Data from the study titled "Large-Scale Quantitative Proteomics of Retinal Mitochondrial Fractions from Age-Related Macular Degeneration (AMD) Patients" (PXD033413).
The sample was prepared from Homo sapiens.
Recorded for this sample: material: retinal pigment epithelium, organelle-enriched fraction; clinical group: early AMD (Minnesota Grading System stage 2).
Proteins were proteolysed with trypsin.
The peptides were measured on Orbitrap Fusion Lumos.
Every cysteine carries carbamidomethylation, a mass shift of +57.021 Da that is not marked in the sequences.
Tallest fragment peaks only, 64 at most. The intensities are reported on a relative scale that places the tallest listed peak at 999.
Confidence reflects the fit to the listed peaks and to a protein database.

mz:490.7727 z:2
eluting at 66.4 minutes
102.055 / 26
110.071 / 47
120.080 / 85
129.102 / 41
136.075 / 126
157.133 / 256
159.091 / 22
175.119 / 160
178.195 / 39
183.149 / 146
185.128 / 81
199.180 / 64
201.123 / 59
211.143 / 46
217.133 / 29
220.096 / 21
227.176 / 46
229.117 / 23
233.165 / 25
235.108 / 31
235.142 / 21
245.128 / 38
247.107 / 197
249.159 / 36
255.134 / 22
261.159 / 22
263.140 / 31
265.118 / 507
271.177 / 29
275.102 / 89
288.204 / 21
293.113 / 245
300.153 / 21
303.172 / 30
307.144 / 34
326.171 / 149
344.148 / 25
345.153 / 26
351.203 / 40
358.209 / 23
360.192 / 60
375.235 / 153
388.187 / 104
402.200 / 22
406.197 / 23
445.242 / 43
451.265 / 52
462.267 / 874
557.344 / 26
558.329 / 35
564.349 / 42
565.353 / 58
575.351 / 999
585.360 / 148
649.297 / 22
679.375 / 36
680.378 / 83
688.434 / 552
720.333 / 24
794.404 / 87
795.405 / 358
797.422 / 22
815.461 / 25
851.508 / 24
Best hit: EYILSSLR (confidence 99%)
Theoretical neutral mass: 979.5338 Da; Share of listed intensity explained: 61%; Cleavages seen: 6 of 7; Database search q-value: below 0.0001; Source protein: Sialin (SLC17A5, Q9NRA2); Position in protein: 264-271; Protein's organism: Homo sapiens; Order not shown by the fragments: E1-Y2
Peak labels: y5 575.351, y4 462.267, y6 688.434, a2 265.118, b2 293.113, y1 175.119, y3 375.235, imm Y 136.075, b3-H2O 388.187, b2-H2O 275.102, internal IL-CO 199.180, internal LS 201.123, internal IL 227.176, y4-NH3 445.242, y5-NH3 558.329, y2-NH3 271.177, a1 102.055, y5-H2O 557.344, y3-NH3 358.209, b3 406.197, y2 288.204
Likely also present: ALDDIIYR, 2+, precursor 489.77. Ions: b2 185.128, b3 300.153, y3 451.265, y4 564.349, y5 679.375, y6 794.404